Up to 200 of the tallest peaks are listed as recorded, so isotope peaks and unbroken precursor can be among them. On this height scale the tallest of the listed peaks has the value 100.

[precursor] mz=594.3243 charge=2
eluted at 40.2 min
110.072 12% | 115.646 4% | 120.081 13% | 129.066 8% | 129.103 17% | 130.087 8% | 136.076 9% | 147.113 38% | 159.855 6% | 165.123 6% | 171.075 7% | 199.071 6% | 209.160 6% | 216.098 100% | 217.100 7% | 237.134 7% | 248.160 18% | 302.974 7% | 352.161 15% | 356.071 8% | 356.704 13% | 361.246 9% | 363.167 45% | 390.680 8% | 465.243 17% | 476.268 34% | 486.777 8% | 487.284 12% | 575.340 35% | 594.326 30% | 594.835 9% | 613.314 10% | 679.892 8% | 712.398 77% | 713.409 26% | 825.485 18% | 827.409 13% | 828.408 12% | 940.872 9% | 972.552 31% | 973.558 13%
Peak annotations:
imm H 110.072
imm F 120.081
y1-H2O 129.103
y1-NH3 130.087
y1 147.113
b2-NH3 199.071
b2 216.098
b2 isotope 217.100
int(HV) 237.134
y2 248.160
int(HVD) 352.161
y6++ 356.704
y3 361.246
b3 363.167
int(LHVD) 465.243
y4 476.268
y8++ 486.777
y5 575.340
prec++ 594.326
b5 613.314
y6 712.398
y7 825.485
b7 827.409
b7 isotope 828.408
y8 972.552
y8 isotope 973.558
Ranked matches: {"TNFLHVDITK": "99%"}
Formula: C54H86N14O16
Mass error: -0.5 ppm
Matched intensity: 82%
Organism: Homo sapiens
Order not fixed by the main ion series: T1-N2

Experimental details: The origin of the sample is Homo sapiens. MS/MS fragmentation: HCD.